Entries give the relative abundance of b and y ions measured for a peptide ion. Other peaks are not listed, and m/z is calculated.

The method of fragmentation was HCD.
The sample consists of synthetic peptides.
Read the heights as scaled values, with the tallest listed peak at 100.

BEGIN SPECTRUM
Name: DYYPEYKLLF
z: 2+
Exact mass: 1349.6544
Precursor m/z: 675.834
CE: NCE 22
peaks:
• 166.086 → 15.00 [y1]
• 279.098 → 46.00 [b2]
• 279.170 → 5.00 [y2]
• 442.161 → 20.00 [b3]
• 455.258 → 35.01 [y7^2]
• 520.349 → 3.00 [y4]
• 536.789 → 39.99 [y8^2]
• 593.295 → 4.00 [b9^2]
• 683.413 → 3.00 [y5]
• 812.455 → 3.00 [y6]
• 831.320 → 3.00 [b6]
• 909.508 → 100.00 [y7]
• 959.415 → 3.00 [b7]
• 1072.499 → 22.00 [b8]
• 1185.583 → 16.00 [b9]
END SPECTRUM

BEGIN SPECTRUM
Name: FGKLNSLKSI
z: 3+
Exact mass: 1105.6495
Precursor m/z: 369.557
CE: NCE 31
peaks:
• 132.102 → 74.02 [y1]
• 205.097 → 15.00 [b2]
• 219.134 → 87.99 [y2]
• 333.192 → 13.00 [b3]
• 347.229 → 100.00 [y3]
• 446.276 → 45.00 [b4]
• 451.787 → 18.01 [y8^2]
• 460.313 → 24.00 [y4]
• 480.298 → 30.00 [y9^2]
• 547.345 → 32.01 [y5]
• 647.351 → 11.00 [b6]
• 661.388 → 41.99 [y6]
• 774.472 → 47.00 [y7]
END SPECTRUM

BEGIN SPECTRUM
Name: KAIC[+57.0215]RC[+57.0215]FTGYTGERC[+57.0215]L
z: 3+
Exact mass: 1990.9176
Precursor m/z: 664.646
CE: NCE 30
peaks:
• 132.102 → 8.33 [y1]
• 200.139 → 8.33 [b2]
• 292.133 → 7.14 [y2]
• 313.223 → 2.38 [b3]
• 368.176 → 3.57 [y6^2]
• 395.197 → 2.38 [b6^2]
• 448.234 → 4.76 [y3]
• 468.731 → 7.14 [b7^2]
• 519.255 → 14.28 [b8^2]
• 547.765 → 7.14 [b9^2]
• 577.276 → 3.57 [y4]
• 629.297 → 13.10 [b10^2]
• 634.298 → 34.52 [y5]
• 679.821 → 4.76 [b11^2]
• 682.292 → 2.38 [y11^2]
• 735.345 → 36.91 [y6]
• 760.343 → 9.52 [y12^2]
• 840.358 → 33.33 [y13^2]
• 896.900 → 64.31 [y14^2]
• 898.409 → 7.14 [y7]
• 932.419 → 100.00 [y15^2]
• 955.430 → 23.80 [y8]
• 1056.478 → 9.52 [y9]
END SPECTRUM

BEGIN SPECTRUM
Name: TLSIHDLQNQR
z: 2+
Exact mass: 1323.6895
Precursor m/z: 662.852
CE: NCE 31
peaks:
• 175.119 → 13.00 [y1]
• 215.139 → 31.01 [b2]
• 302.171 → 33.01 [b3]
• 303.178 → 6.00 [y2]
• 417.220 → 8.00 [y3]
• 455.728 → 100.00 [y7^2]
• 512.270 → 17.00 [y8^2]
• 545.279 → 15.00 [y4]
• 552.314 → 7.00 [b5]
• 555.786 → 56.01 [y9^2]
• 612.328 → 12.00 [y10^2]
• 658.363 → 48.00 [y5]
• 667.341 → 9.00 [b6]
• 773.390 → 85.99 [y6]
• 780.425 → 3.00 [b7]
• 908.484 → 3.00 [b8]
• 910.449 → 99.02 [y7]
• 1023.533 → 15.00 [y8]
• 1110.565 → 46.00 [y9]
END SPECTRUM

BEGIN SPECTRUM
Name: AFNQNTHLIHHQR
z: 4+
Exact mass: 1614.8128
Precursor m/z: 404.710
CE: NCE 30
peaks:
• 175.119 → 24.00 [y1]
• 219.113 → 20.00 [b2]
• 220.622 → 47.00 [y3^2]
• 289.151 → 46.00 [y4^2]
• 303.178 → 37.99 [y2]
• 314.179 → 8.00 [y7^3]
• 345.693 → 17.00 [y5^2]
• 347.862 → 5.00 [y8^3]
• 385.876 → 5.00 [y9^3]
• 402.235 → 25.00 [y6^2]
• 428.562 → 2.00 [y10^3]
• 440.236 → 100.00 [y3]
• 466.576 → 23.00 [y11^3]
• 470.765 → 54.98 [y7^2]
• 515.599 → 5.00 [y12^3]
• 521.289 → 48.00 [y8^2]
• 577.295 → 93.02 [y4]
• 578.310 → 95.02 [y9^2]
• 642.339 → 18.01 [y10^2]
• 690.379 → 68.99 [y5]
• 699.361 → 27.00 [y11^2]
• 803.464 → 38.99 [y6]
• 940.522 → 11.00 [y7]
• 1041.570 → 2.00 [y8]
END SPECTRUM

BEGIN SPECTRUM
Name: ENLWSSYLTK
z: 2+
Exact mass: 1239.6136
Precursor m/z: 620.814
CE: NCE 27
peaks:
• 147.113 → 5.00 [y1]
• 244.093 → 39.99 [b2]
• 248.160 → 11.00 [y2]
• 357.177 → 17.00 [b3]
• 361.245 → 7.00 [y3]
• 442.729 → 4.00 [y7^2]
• 499.271 → 4.00 [y8^2]
• 524.308 → 6.00 [y4]
• 543.256 → 3.00 [b4]
• 611.340 → 20.00 [y5]
• 698.372 → 100.00 [y6]
• 884.451 → 77.00 [y7]
• 997.535 → 23.00 [y8]
• 1111.578 → 2.00 [y9]
END SPECTRUM

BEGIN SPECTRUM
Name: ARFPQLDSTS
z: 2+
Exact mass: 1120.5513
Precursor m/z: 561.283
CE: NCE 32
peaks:
• 106.050 → 12.08 [y1]
• 207.098 → 26.37 [y2]
• 228.146 → 14.28 [b2]
• 300.666 → 14.28 [b5^2]
• 375.214 → 18.68 [b3]
• 600.325 → 70.31 [b5]
• 713.409 → 36.25 [b6]
• 747.352 → 9.89 [y7]
• 828.436 → 100.00 [b7]
• 915.468 → 38.45 [b8]
• 1016.516 → 8.79 [b9]
END SPECTRUM

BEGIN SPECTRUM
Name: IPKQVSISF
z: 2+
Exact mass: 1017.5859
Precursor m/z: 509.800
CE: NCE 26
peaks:
• 166.086 → 47.00 [y1]
• 211.144 → 5.00 [b2]
• 253.118 → 100.00 [y2]
• 327.203 → 3.00 [b6^2]
• 339.239 → 2.00 [b3]
• 366.202 → 4.00 [y3]
• 383.745 → 4.00 [b7^2]
• 427.261 → 17.00 [b8^2]
• 453.258 → 79.98 [y8^2]
• 467.298 → 3.00 [b4]
• 566.366 → 13.00 [b5]
• 653.398 → 28.00 [b6]
• 680.361 → 1.00 [y6]
• 766.482 → 62.99 [b7]
• 808.456 → 14.00 [y7]
• 853.514 → 27.00 [b8]
• 905.509 → 38.99 [y8]
END SPECTRUM

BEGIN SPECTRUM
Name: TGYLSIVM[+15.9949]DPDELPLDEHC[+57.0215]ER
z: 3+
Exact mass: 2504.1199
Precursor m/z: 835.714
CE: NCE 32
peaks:
• 159.076 → 6.00 [b2]
• 175.119 → 9.00 [y1]
• 301.129 → 1.00 [y4^2]
• 304.162 → 3.00 [y2]
• 322.140 → 54.98 [b3]
• 423.164 → 2.00 [y6^2]
• 435.224 → 6.00 [b4]
• 464.192 → 10.00 [y3]
• 479.706 → 1.00 [y7^2]
• 522.256 → 6.00 [b5]
• 528.232 → 27.00 [y8^2]
• 584.774 → 4.00 [y9^2]
• 601.251 → 15.00 [y4]
• 635.340 → 2.00 [b6]
• 649.296 → 3.00 [y10^2]
• 730.294 → 23.00 [y5]
• 734.408 → 1.00 [b7]
• 755.336 → 28.00 [y12^2]
• 812.849 → 6.00 [y13^2]
• 845.321 → 15.00 [y6]
• 886.367 → 8.00 [y14^2]
• 935.901 → 7.00 [y15^2]
• 958.405 → 8.00 [y7]
• 992.443 → 2.00 [y16^2]
• 996.471 → 2.00 [b9]
• 1035.959 → 3.00 [y17^2]
• 1055.458 → 100.00 [y8]
• 1093.523 → 2.00 [b10]
• 1168.542 → 11.00 [y9]
• 1297.584 → 5.00 [y10]
• 1412.611 → 3.00 [y11]
• 1509.664 → 18.99 [y12]
• 1624.691 → 4.00 [y13]
END SPECTRUM